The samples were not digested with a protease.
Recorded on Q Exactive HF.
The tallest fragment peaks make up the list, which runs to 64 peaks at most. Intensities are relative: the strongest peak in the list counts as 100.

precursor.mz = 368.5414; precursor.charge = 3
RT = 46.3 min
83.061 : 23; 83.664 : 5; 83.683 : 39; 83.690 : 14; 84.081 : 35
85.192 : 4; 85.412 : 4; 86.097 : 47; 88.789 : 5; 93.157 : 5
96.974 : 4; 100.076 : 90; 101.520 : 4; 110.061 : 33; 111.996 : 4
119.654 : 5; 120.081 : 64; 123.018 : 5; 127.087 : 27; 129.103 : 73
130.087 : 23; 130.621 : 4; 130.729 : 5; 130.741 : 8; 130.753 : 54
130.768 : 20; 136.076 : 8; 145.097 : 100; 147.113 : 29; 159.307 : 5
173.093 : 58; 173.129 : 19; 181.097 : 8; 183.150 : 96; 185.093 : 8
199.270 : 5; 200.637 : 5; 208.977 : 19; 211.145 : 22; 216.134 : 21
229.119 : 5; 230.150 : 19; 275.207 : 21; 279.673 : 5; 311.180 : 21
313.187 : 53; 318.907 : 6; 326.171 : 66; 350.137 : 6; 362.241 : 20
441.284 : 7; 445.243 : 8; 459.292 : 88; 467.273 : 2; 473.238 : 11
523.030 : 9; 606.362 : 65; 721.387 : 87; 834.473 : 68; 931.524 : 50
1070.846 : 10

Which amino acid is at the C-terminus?
Residue: lysine (K).

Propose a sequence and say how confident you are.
{"ATPLDFPSKK": "99%"}

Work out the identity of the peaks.
* 145.097 = a2
* 183.150 = int PL-CO
* 459.292 = y4
* 721.387 = y6
* 129.103 = y1-H2O
* 834.473 = y7
* 326.171 = int PLD
* 606.362 = y5
* 120.081 = imm. F
* 173.093 = b2
* 313.187 = int PSK
* 931.524 = y8
* 86.097 = imm. L/I
* 84.081 = imm. K-NH3
* 147.113 = y1
* 130.087 = y1-NH3
* 211.145 = int PL
* 216.134 = int SK
* 311.180 = y8+++
* 275.207 = y2
* 362.241 = y3
* 230.150 = y4++
* 473.238 = int PLDF
* 185.093 = int PS
* 441.284 = y4-H2O
* 229.119 = int LD